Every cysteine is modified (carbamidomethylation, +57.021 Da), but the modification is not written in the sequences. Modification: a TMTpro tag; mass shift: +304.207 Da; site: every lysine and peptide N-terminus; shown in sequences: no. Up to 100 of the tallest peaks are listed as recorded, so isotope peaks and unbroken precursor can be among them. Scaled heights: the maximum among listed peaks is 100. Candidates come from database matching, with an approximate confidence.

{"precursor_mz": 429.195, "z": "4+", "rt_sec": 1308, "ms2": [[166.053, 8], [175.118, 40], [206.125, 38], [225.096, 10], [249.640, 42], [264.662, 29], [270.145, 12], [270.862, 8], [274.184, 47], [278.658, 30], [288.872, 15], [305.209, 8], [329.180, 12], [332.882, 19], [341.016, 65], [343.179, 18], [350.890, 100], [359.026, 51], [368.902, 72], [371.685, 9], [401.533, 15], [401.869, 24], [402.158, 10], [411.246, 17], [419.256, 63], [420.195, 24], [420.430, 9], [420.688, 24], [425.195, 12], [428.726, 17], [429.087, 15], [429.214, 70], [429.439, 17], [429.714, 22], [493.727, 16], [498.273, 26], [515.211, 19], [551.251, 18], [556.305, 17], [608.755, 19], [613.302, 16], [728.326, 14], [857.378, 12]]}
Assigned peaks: y1 (175.118) | y2 (274.184) | y3 (411.246) | y3++ (206.125) | y4 (498.273) | y4++ (249.640) | y5 (613.302) | y6 (728.326) | y7 (857.378) | y9++ (515.211) | b1 (419.256) | b2 (556.305) | b2++ (278.658) | b3++ (343.179) | b4++ (371.685) | b6++ (493.727) | b7++ (551.251) | b8++ (608.755) | b2-NH3++ (270.145) | b5-H2O++ (420.195) | b5-NH3++ (420.688) | int. SH (225.096)
Top candidate: NHEGDEDDSHVR
Match confidence: very high, 99%
Formula: C62[13C]7H105N21[15N]2O28; Calculated monoisotopic mass: 1712.7675 Da; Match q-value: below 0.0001; Protein: E3 ubiquitin-protein ligase CHIP (STUB1, Q9UNE7); Protein positions: 183-194; Taxon: Homo sapiens; Order not shown by the fragments: none

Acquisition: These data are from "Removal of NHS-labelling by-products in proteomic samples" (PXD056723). The study's record names Homo sapiens and Bos taurus. Sample details: strain: Expi293; material: cell line tryptic peptides; treatment: Tris quench. The peptides come from proteins digested with trypsin. Peptides were fragmented with HCD and the spectra were recorded on Orbitrap Ascend.